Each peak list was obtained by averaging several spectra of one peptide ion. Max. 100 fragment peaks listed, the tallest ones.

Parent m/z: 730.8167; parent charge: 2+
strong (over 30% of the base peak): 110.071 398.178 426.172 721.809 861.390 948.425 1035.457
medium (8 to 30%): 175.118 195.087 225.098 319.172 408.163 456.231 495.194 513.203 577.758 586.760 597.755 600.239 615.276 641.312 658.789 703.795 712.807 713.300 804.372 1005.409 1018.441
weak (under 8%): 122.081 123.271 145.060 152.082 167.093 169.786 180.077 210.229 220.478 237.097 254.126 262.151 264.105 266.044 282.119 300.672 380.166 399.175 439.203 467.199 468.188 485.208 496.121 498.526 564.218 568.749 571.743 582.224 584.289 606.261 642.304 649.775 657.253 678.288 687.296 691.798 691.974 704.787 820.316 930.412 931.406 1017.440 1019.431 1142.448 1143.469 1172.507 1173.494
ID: SGSGHSSGYGQHGSR (0.99)
Mods: none; Formula: C57H85N23O23; Theoretical neutral mass: 1459.6189 Da; Matched intensity: 84%; Bond coverage: 14 of 14; Protein: Hornerin (HRNR, Q86YZ3); Taxon: Homo sapiens
Peak annotations:
175.118 y1
262.151 y2
319.172 y3
456.231 y4
584.289 y5
641.312 y6
804.372 y7
861.390 y8
948.425 y9
1035.457 y10
1172.507 y11
586.760 y11(2+)
615.276 y12(2+)
658.789 y13(2+)
687.296 y14(2+)
145.060 b2
426.172 b5
513.203 b6
600.239 b7
657.253 b8
820.316 b9
1005.409 b11
1142.448 b12
571.743 b12(2+)
439.203 y4-NH3
930.412 y9-H2O
931.406 y9-NH3
1017.440 y10-H2O
1018.441 y10-NH3
577.758 y11-H2O(2+)
606.261 y12-H2O(2+)
649.775 y13-H2O(2+)
678.288 y14-H2O(2+)
408.163 b5-H2O
495.194 b6-H2O
582.224 b7-H2O
398.178 a5
485.208 a6
721.809 precursor-H2O(2+)
167.093 GH-CO internal
195.087 GH internal
225.098 HS internal
264.105 SGH-H2O internal
282.119 SGH internal
380.166 GQHG internal
110.071 imm. H
399.175 a5 isotope
1019.431 y10-NH3 isotope
1143.469 b12 isotope
1173.494 y11 isotope

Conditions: Sample origin: Homo sapiens. Fragmentation | HCD.